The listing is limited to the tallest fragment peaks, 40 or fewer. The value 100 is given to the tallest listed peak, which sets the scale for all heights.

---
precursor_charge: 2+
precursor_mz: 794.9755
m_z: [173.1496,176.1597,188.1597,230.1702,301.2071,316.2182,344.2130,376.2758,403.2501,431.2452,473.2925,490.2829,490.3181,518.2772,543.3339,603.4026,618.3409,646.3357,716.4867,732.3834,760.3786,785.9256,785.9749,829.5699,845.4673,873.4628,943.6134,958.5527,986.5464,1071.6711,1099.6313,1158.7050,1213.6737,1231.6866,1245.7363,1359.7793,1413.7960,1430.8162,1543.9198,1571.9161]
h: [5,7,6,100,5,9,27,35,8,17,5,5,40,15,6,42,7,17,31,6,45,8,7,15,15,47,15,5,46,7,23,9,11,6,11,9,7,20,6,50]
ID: [+229.1629]-NSSQNLLLNK[+229.1629]
Match confidence: 99%
Mods: a TMT 6/10/11-plex tag on the N-terminus and a TMT 6/10/11-plex tag on K10 | Elemental formula: C63[13C]8H123N17[15N]2O21 | Calculated mass: 1587.9350 Da | Error: +0.9 ppm | Intensity explained: 82% | Bonds covered: 9 of 9 | Residues the ladder does not order: none
What each peak is:
* 376.2758 = y1+
* 490.3181 = y2+
* 603.4026 = y3+
* 716.4867 = y4+
* 829.5699 = y5+
* 943.6134 = y6+
* 1071.6711 = y7+
* 1158.7050 = y8+
* 1245.7363 = y9+
* 344.2130 = b1+
* 431.2452 = b2+
* 518.2772 = b3+
* 646.3357 = b4+
* 760.3786 = b5+
* 873.4628 = b6+
* 986.5464 = b7+
* 1099.6313 = b8+
* 1213.6737 = b9+
* 473.2925 = y2-NH3+
* 316.2182 = a1+
* 403.2501 = a2+
* 490.2829 = a3+
* 618.3409 = a4+
* 732.3834 = a5+
* 845.4673 = a6+
* 958.5527 = a7+
* 785.9749 = prec-H2O++
* 230.1702 = tag ion

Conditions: Species of origin: Staphylococcus aureus. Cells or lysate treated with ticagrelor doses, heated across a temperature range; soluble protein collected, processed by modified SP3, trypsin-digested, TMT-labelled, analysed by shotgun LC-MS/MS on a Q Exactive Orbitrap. Digestion protease: trypsin. The experiment used Q Exactive as its mass spectrometer.